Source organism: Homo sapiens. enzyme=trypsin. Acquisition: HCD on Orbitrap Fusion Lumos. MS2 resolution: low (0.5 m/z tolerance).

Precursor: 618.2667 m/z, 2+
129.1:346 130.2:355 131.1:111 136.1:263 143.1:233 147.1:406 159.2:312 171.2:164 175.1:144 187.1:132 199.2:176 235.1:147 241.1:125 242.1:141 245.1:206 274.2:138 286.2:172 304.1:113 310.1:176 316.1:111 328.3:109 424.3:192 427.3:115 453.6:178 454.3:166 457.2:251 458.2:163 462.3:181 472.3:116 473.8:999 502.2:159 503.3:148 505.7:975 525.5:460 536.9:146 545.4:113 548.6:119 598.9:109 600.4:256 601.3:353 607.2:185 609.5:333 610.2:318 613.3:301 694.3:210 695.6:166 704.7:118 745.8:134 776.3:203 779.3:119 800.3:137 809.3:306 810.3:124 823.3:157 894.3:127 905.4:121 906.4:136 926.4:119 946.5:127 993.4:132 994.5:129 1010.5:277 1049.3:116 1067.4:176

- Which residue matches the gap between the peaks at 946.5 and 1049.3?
  Observed 102.8, residue mass 103.0, matched to cysteine (C).

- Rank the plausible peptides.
  WCHDNGVNYK
Est. probability: 0.99

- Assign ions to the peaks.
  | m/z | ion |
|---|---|
| 129.1 | y1-18 |
| 136.1 | Y immonium |
| 147.1 | y1 |
| 310.1 | y2 |
| 424.3 | y3 |
| 427.3 | b3 |
| 473.8 | y8^2 |
| 525.5 | y9^2 |
| 609.5 | prec-18^2 |
| 610.2 | prec-17^2 |
| 694.3 | y6 |
| 809.3 | y7 |
| 810.3 | y7 M+1 |
| 926.4 | b8 |
| 946.5 | y8 |
| 1049.3 | y9 |

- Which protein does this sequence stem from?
  Fibronectin (FN1, P02751), residues 2341 to 2350.

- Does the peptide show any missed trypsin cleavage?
  No missed cleavages.